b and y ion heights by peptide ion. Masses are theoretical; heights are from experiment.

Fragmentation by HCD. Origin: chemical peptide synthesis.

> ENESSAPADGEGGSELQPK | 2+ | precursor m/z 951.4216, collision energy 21
244.093 54 b2
244.166 327 y2
372.224 54 y3
373.135 49 b3
460.167 33 b4
485.308 33 y4
547.199 40 b5
618.237 259 b6
642.807 114 y13²⁺
678.326 38 y14²⁺
815.426 94 y8
829.879 32 y17²⁺
901.353 34 b9
944.468 31 y9
1001.490 115 y10
1116.517 59 y11
1284.607 999 y13
1355.644 129 y14
1417.535 24 b15
1442.676 47 y15
1529.708 60 y16
1658.678 97 b17

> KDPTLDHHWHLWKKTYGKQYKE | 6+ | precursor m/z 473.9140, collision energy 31
148.060 999 y1
244.129 514 b2
276.155 590 y2
341.182 152 b3
348.190 40 y5²⁺
376.701 119 y6²⁺
382.205 63 y9³⁺
439.219 345 y3
442.230 556 b4
458.232 248 y7²⁺
472.733 44 b8²⁺
486.930 200 y11³⁺
508.756 467 y8²⁺
524.624 211 y12³⁺
555.314 123 b5
565.623 57 b13³⁺
567.277 358 y4
570.310 160 y13³⁺
572.803 232 y9²⁺
632.337 161 y14³⁺
636.851 236 y10²⁺
670.341 191 b6
678.023 216 y15³⁺
695.372 121 y5
696.359 157 b16³⁺
729.891 259 y11²⁺
752.394 270 y6
762.052 88 y17³⁺
786.433 123 y12²⁺
807.400 107 b7
854.962 62 y13²⁺
915.457 90 y7
1016.505 115 y8
1016.531 115 y15²⁺
1144.600 78 y9

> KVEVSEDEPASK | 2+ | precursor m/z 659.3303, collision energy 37
147.113 238 y1
228.171 111 b2
234.145 354 y2
305.182 88 y3
357.213 79 b3
402.235 999 y4
531.277 160 y5
646.304 128 y6
775.347 125 y7
787.383 122 b7
862.379 370 y8
916.426 138 b8
1090.490 224 y10
1189.558 178 y11

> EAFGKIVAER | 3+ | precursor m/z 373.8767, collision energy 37
175.119 694 y1
201.087 154 b2
304.162 175 y2
358.227 28 y6²⁺
375.199 936 y3
386.737 33 y7²⁺
460.272 16 y8²⁺
474.267 999 y4
587.351 846 y5
715.446 57 y6
772.468 156 y7

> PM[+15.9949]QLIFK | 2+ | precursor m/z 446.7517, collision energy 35
147.113 879 y1
245.095 515 b2
294.181 812 y2
373.154 659 b3
407.265 215 y3
486.238 999 b4
520.349 119 y4
599.322 252 b5
648.408 231 y5
795.443 244 y6

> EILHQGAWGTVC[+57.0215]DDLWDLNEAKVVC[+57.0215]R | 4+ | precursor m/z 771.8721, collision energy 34
175.119 756 y1
243.134 158 b2
311.171 92 b5²⁺
335.150 358 y2
366.713 110 y6²⁺
431.234 91 y7²⁺
434.218 704 y3
488.256 210 y8²⁺
533.286 800 y4
544.798 468 y9²⁺
602.311 698 y10²⁺
661.381 543 y5
695.351 999 y11²⁺
732.419 658 y6
749.394 236 b7
751.893 207 y12²⁺
809.406 302 y13²⁺
861.461 397 y7
866.920 355 y14²⁺
935.473 139 b8
946.935 191 y15²⁺
975.504 756 y8
1088.588 366 y9
1203.615 631 y10
1389.694 372 y11